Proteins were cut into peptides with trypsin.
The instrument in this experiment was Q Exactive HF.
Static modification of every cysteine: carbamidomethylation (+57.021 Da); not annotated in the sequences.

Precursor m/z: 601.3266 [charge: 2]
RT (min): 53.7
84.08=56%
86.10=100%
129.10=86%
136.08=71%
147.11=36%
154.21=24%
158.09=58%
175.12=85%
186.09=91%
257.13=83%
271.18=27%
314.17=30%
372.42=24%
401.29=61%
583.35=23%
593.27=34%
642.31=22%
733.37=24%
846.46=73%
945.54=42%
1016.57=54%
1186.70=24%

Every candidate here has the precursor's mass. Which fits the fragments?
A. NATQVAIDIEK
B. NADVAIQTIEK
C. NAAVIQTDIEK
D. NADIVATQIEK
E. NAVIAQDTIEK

Best fit: C
Count the b and y ions that match: 3 for A, 3 for B, 6 for C, 3 for D and 4 for E.

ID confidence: 0.99
Explained peaks:
147.11: y(1)
733.37: y(6)
846.46: y(7)
1016.57: y(9)
186.09: b(2)
257.13: b(3)
129.10: y(1)-H2O
158.09: a(2)
84.08: immonium K-NH3
86.10: immonium L/I